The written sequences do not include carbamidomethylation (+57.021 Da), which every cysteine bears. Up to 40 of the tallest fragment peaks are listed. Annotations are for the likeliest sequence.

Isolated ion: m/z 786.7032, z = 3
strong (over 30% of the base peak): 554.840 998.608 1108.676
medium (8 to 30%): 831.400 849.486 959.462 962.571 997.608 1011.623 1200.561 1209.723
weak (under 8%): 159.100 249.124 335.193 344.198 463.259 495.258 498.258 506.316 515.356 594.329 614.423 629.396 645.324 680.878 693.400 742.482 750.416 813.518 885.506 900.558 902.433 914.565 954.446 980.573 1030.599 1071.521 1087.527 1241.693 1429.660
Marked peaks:
y3 335.193
y4 498.258
y5 645.324
y6 831.400
y7 902.433
y8 959.462
y9 1087.527
y12 1429.660
Best candidate: SVVWAQEEPMNQGAWFYTSK 90%
Chemical formula: C108H152N26O32S; Theoretical neutral mass: 2357.0787 Da; Error: +3.9 ppm; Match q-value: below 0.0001; Protein match: 2-oxoglutarate dehydrogenase, mitochondrial (BN1205_103920, A0A125YTY5); Observed mass: 2357.088 Da; Order taken from the database: S1-E8, P9-N11, T18-K20
Likely also present: FTITPPTAQVVGVLK (2+), giving b2 249.124, b4 463.259, y5 515.356, y6 614.423, y7 742.482, y8 813.518, y9 914.565, y10 1011.623, y11 1108.676, y12 1209.723

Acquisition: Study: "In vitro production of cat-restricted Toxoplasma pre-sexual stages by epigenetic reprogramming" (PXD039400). Species in the dataset: Homo sapiens and Toxoplasma gondii RH. Experimental condition: strain: RH AP2XII-1 mAID / AP2XI-2 mAID; material: infected human foreskin fibroblast cells; genotype: AP2XII-1 and AP2XI-2 conditional double knockdown (auxin-inducible degron); treatment: indole-3-acetic acid (AP2 depletion); time: 48 h; medium: DMEM with 10% fetal bovine serum. For digestion, trypsin was used. Data acquired on Q Exactive HF.